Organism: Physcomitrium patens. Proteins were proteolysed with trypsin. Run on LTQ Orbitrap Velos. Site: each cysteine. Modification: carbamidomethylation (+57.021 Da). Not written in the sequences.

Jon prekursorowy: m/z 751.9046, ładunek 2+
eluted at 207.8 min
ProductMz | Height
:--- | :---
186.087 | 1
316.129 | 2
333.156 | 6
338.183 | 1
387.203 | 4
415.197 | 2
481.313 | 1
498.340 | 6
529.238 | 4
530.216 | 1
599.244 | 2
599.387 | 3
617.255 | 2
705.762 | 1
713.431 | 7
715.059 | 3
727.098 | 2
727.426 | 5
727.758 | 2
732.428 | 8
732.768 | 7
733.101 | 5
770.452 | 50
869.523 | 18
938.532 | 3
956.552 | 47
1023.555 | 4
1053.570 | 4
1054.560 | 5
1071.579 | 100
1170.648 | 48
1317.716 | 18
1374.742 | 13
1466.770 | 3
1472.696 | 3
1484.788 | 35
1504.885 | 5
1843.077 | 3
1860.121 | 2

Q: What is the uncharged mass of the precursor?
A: 1501.795 Da [(m/z − 1.00728) × 2].

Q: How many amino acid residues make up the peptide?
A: 14 residues in total.

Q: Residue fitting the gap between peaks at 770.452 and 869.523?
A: It works out to 99.071, which fits valine (V) (residue mass 99.068).

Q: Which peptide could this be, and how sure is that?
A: QGFVDSVGNTPLIR
Match confidence: 99%
Competing matches: none

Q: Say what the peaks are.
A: 498.340 = y4, 599.387 = y5 +T, 713.431 = y6 +N, 770.452 = y7 +G, 869.523 = y8 +V, 956.552 = y9 +S, 1071.579 = y10 +D, 1170.648 = y11 +V, 1317.716 = y12 +F, 1374.742 = y13 +G, 186.087 = b2 +QG, 333.156 = b3 +F, 481.313 = y4-NH3, 1053.570 = y10-H2O, 1054.560 = y10-NH3, 316.129 = b3-NH3, 415.197 = b4-NH3, 529.238 = b5-H2O, 617.255 = b6-NH3

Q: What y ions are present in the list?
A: y4, y5, y6, y7, y8, y9, y10, y11, y12 and y13.

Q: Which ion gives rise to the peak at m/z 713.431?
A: m/z 713.431 is identified as y6, representing the last 6 residues (NTPLIR), charge 1+.

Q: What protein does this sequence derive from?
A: Cysteine synthase 1 (LOC112292369, A9TXJ4), residues 62 to 75.